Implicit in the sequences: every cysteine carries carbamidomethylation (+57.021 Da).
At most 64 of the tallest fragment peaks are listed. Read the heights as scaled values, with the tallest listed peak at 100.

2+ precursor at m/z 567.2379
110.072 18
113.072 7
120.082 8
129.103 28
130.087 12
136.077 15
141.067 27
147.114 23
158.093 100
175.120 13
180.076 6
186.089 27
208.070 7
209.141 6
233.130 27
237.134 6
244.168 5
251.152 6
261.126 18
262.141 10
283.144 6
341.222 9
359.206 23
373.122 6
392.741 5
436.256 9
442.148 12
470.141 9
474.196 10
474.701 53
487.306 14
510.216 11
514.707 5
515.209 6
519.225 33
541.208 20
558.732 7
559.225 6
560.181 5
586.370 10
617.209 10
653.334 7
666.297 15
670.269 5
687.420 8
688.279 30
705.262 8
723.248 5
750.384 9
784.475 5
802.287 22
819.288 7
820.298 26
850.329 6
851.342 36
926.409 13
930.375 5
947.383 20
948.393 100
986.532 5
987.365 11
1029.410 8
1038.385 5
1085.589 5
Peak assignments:
F immonium: 120.082
y1-18: 129.103
y1-17: 130.087
Y immonium: 136.077
y1: 147.114
a2: 158.093
b2: 186.089
PY-28 internal: 233.130
PY internal: 261.126
b3: 283.144
y7(2+): 474.701
y8(2+): 510.216
y4: 541.208
precursor-17(2+): 558.732
y5-18: 670.269
y5: 688.279
PYFPCD(+21.98) internal: 802.287
y6: 851.342
y7-18: 930.375
y7: 948.393
b8: 987.365
First choice: NAPYFPCDK, carrying a sodium ion in place of a proton (+21.982 Da) at an undetermined site
Match confidence: 90%
Organism: Homo sapiens

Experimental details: Species of origin: Homo sapiens. Experimental condition: material: BCL6 immunocomplex gel band; extract: BCL6 immunoprecipitation, in-gel trypsin digest; treatment: bait: BCL6. Protease: trypsin. Acquisition: HCD on Orbitrap Fusion Lumos.